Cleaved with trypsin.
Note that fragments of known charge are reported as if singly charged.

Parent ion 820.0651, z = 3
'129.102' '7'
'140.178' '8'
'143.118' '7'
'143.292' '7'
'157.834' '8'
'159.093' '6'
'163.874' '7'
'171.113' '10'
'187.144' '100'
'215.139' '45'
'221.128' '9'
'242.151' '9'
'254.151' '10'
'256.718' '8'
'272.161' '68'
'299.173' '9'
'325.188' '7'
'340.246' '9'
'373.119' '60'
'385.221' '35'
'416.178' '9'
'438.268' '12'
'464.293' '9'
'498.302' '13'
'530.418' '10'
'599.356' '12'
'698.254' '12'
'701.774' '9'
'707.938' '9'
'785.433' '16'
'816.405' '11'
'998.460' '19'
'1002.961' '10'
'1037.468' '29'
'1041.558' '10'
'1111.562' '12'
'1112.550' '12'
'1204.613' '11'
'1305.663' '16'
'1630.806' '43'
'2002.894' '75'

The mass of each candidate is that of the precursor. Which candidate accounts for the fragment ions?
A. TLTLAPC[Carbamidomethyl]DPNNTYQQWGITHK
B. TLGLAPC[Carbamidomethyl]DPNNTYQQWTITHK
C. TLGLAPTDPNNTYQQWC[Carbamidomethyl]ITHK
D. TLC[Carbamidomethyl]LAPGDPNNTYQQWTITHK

Answer B: TLGLAPC[Carbamidomethyl]DPNNTYQQWTITHK.

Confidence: 99%
What each peak is:
  129.10 y1-H2O
  143.12 internal-LG-CO
  159.09 imm W
  171.11 internal-LG
  187.14 a2
  215.14 b2
  242.15 internal-GLA
  254.15 b3-H2O
  272.16 b3
  373.12 internal-PC[Carbamidomethyl]D
  385.22 y3
  438.27 b5-H2O
  498.30 y4
  599.36 y5
  698.25 internal-PC[Carbamidomethyl]DPNN
  785.43 y6
  1037.47 y17++
  1041.56 y8
  1204.61 y9
  1305.66 y10
  1630.81 y13
  2002.89 y16